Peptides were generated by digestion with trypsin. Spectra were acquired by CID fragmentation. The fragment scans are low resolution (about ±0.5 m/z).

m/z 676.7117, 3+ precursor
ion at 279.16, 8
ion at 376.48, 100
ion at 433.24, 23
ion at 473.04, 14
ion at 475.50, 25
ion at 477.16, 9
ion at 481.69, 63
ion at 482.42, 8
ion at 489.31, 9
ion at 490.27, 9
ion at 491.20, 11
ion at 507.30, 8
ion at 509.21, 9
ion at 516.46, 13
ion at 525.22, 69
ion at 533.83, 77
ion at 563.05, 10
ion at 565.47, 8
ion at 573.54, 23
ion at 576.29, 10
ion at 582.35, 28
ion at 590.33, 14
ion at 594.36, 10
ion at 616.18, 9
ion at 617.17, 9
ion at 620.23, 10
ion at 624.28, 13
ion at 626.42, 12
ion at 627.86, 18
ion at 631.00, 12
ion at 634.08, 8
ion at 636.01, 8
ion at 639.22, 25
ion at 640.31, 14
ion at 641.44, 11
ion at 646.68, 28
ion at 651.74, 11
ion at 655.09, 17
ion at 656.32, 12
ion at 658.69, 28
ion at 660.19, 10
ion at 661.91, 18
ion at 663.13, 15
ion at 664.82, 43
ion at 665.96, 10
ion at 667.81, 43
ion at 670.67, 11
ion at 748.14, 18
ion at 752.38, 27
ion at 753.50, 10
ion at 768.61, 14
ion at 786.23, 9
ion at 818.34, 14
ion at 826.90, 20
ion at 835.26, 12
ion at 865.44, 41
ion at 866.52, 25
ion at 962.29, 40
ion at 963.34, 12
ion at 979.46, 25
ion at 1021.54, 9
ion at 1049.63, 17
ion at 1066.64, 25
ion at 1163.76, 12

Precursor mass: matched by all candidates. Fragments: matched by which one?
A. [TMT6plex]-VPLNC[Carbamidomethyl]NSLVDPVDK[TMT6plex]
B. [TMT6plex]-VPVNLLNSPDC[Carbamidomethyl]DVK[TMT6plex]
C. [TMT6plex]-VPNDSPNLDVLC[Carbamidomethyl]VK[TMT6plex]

Candidate B.

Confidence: very strong
Fragment ions:
376.48: y1
433.24: y5++ or b6++
481.69: y6++ or b7-H2O++
507.30: b3-H2O
525.22: b3 or y7++
533.83: b8++
582.35: y8++ or b9++
590.33: y3
639.22: b4 or y9++
670.67: precursor-H2O+++
752.38: b5 or y11++
826.90: b13++
865.44: y5 or b6
962.29: y6
963.34: y6 iso1
979.46: b7
1066.64: b8